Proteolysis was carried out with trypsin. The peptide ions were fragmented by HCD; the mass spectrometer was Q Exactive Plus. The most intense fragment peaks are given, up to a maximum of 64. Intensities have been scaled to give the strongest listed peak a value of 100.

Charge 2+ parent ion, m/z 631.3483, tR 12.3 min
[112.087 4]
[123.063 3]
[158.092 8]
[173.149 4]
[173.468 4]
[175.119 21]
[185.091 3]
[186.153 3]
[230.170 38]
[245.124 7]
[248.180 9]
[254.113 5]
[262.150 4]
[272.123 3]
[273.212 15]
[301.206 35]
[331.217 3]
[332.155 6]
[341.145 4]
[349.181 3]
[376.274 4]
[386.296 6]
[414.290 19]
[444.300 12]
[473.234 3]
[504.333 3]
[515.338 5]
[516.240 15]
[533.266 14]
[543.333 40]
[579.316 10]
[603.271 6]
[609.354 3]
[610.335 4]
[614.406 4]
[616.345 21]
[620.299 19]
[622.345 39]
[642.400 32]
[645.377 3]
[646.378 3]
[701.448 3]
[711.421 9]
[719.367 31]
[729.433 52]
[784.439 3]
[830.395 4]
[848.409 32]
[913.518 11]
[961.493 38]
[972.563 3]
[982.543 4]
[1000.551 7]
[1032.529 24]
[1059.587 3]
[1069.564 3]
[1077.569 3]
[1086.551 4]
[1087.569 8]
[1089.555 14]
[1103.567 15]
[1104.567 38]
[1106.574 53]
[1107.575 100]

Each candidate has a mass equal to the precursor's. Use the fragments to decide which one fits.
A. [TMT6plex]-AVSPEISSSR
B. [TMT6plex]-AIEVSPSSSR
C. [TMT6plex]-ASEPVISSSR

Option: B; peptide: [TMT6plex]-AIEVSPSSSR. Counting the matched b and y ions gives 8 for A, 15 for B and 8 for C.

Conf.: 99%
Fragment ions: 112.09 (R-NH3 immonium), 158.09 (y1-NH3), 175.12 (y1), 185.09 (internal SP), 230.17 (whole tag), 245.12 (y2-NH3), 254.11 (internal SPS-H2O), 262.15 (y2), 272.12 (internal SPS), 273.21 (a1), 301.21 (b1), 332.16 (y3-NH3), 349.18 (y3), 386.30 (a2), 414.29 (b2), 515.34 (a3), 516.24 (y5-NH3), 533.27 (y5), 543.33 (b3), 603.27 (y6-NH3), 614.41 (a4), 620.30 (y6), 622.35 (parent-H2O++), 642.40 (b4), 711.42 (b5-H2O), 719.37 (y7), 729.43 (b5), 830.40 (y8-H2O), 848.41 (y8), 913.52 (b7), 961.49 (y9), 982.54 (b8-H2O), 1000.55 (b8), 1069.56 (b9-H2O)